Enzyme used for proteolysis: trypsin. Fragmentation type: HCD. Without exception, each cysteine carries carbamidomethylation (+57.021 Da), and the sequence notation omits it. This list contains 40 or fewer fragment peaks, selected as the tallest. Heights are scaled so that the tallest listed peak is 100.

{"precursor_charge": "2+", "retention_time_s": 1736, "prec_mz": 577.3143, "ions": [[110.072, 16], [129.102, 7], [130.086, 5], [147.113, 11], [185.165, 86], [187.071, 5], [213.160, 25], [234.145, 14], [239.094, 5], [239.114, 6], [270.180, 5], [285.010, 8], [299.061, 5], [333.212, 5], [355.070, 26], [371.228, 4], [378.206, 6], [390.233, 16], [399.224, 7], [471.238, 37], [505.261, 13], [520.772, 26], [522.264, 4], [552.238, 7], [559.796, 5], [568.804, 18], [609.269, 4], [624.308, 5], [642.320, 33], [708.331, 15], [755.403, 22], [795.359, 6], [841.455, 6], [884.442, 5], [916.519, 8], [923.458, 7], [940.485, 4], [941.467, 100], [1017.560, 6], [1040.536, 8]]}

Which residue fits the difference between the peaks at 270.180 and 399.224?
The residue mass of glutamine (Q) with deamidation is 129.043, which matches the gap of 129.044.

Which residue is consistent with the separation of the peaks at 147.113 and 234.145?
Taking the difference yields 87.032, in agreement with serine (S), residue mass 87.032.

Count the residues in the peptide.
The peptide has 11 residues.

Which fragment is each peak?
147.113 [y1]; 234.145 [y2]; 333.212 [y3]; 390.233 [y4]; 505.261 [y5]; 642.320 [y6]; 755.403 [y7]; 378.206 [y7^2+]; 884.442 [y8]; 941.467 [y9]; 471.238 [y9^2+]; 1040.536 [y10]; 520.772 [y10^2+]; 213.160 [b2]; 270.180 [b3]; 399.224 [b4]; 129.102 [y1-18]; 130.086 [y1-17]; 624.308 [y6-18]; 923.458 [y9-18]; 185.165 [a2]; 371.228 [a4]; 568.804 [precursor-17^2+]; 187.071 [int(GQ(+0.98))]; 110.072 [imm H]

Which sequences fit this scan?
LVGQ(+0.98)IHDGVSK
Certainty: very strong, 99%
Also possible: none found